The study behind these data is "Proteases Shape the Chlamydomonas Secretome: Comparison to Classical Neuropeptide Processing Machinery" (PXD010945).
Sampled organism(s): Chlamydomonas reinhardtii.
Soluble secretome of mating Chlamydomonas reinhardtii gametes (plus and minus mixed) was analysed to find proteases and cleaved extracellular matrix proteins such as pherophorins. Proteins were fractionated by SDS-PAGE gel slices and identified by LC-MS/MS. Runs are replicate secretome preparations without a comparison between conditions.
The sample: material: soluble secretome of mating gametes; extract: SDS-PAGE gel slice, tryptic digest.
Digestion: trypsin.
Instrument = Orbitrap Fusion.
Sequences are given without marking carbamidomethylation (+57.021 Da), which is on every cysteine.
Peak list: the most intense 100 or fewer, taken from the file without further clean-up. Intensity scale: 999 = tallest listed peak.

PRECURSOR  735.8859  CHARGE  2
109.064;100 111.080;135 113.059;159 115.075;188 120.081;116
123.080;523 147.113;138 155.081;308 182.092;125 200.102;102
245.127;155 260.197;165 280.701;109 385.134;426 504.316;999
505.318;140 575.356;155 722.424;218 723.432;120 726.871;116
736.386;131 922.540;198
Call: QASDFSIFAPFLK
Confidence: high
Modifications: none
Formula: C71H103N15O19
Bonds covered: 7 of 12
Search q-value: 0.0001
Protein match: Carboxypeptidase (CHLRE_17g734900v5, A0A2K3CRC1)
Residues: 150-162
Taxon: Chlamydomonas reinhardtii
Precursor neutral mass: 1469.757 Da
Order taken from the database: Q1-A2, S3-F5, S6-I7, P10-F11
Assignments: 120.081 F immonium; 147.113 y(1); 182.092 b(2)-H2O; 200.102 b(2); 245.127 int PF; 260.197 y(2); 385.134 b(4)-NH3; 504.316 y(4); 505.318 y(4)+i; 575.356 y(5); 722.424 y(6); 723.432 y(6)+i; 922.540 y(8)